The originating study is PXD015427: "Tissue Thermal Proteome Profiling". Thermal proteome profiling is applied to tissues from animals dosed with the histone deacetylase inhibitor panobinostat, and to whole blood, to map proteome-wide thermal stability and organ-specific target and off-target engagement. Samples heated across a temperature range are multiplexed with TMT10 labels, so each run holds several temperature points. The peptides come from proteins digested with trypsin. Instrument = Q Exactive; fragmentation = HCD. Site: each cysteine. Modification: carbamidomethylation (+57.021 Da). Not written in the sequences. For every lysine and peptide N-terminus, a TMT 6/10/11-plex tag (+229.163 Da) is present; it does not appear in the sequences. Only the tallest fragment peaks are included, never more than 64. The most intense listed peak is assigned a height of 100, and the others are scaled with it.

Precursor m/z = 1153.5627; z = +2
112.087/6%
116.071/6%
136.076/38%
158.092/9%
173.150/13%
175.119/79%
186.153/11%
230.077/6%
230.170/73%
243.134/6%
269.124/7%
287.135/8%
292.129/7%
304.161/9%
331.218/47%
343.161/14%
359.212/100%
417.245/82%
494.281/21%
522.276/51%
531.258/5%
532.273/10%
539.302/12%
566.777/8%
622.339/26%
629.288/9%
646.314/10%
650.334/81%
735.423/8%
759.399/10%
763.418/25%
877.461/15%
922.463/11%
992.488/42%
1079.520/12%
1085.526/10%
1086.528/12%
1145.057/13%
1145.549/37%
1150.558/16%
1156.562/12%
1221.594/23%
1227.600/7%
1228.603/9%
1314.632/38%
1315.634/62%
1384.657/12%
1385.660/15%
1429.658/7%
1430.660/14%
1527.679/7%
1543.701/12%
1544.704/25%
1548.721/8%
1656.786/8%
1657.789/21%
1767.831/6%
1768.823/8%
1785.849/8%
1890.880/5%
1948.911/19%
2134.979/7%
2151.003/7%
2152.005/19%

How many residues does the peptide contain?
Residue count: 17.

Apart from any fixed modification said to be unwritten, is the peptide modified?
Modifications to report: none.

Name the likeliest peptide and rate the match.
EYQLNDSAAYYLNDLER, 0.99

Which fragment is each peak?
175.119 -> y1+, 304.161 -> y2+, 417.245 -> y3+, 532.273 -> y4+, 646.314 -> y5+, 759.399 -> y6+, 922.463 -> y7+, 1085.526 -> y8+, 1156.562 -> y9+, 1227.600 -> y10+, 1314.632 -> y11+, 1429.658 -> y12+, 1543.701 -> y13+, 1656.786 -> y14+, 359.212 -> b1+, 522.276 -> b2+, 650.334 -> b3+, 763.418 -> b4+, 877.461 -> b5+, 992.488 -> b6+, 1079.520 -> b7+, 1150.558 -> b8+, 1221.594 -> b9+, 1384.657 -> b10+, 158.092 -> y1-NH3+, 287.135 -> y2-NH3+, 629.288 -> y5-NH3+, 1767.831 -> y15-NH3+, 331.218 -> a1+, 494.281 -> a2+, 622.339 -> a3+, 735.423 -> a4+, 1145.057 -> prec-NH3++, 230.077 -> int ND, 243.134 -> int LE, 292.129 -> int YQ, 343.161 -> int LND, 112.087 -> R-NH3 immonium, 136.076 -> Y immonium, 230.170 -> tag ion, 1086.528 -> y8+ M+1, 1228.603 -> y10+ M+1, 1315.634 -> y11+ M+1, 1385.660 -> b10+ M+1, 1768.823 -> y15-NH3+ M+1